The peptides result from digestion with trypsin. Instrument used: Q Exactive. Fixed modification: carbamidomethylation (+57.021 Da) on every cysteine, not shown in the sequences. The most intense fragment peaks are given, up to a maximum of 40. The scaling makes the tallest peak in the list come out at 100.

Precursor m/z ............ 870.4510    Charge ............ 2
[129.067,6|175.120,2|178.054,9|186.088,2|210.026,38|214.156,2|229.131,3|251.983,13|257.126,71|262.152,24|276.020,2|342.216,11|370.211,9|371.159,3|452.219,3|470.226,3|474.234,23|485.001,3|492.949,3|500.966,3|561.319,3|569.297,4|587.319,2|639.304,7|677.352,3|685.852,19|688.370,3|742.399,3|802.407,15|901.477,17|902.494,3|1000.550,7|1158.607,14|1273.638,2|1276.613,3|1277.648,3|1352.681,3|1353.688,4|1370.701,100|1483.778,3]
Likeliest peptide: AGQLPDGTVVNTLPDSR
Match confidence: 99%
Runners-up: none close
PTMs: none; Calculated monoisotopic mass: 1738.8850 Da; Mass error: +1.4 ppm; Bonds covered: 14 of 16; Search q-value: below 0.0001; Stretches of unproven order: A1-G2, P14-D15
Ion assignments: b2 at 129.067 | y1 at 175.120 | int GQ at 186.088 | a3 at 229.131 | b3 at 257.126 | y2 at 262.152 | a4 at 342.216 | b4 at 370.211 | int PDGT at 371.159 | int PDGTV at 470.226 | y4 at 474.234 | int PDGTVV at 569.297 | y5 at 587.319 | b7 at 639.304 | y13++ at 685.852 | y6 at 688.370 | y14++ at 742.399 | y7 at 802.407 | y8 at 901.477 | y9 at 1000.550 | y11 at 1158.607 | y12 at 1273.638 | y13-H2O at 1352.681 | y13-NH3 at 1353.688 | y13 at 1370.701 | y14 at 1483.778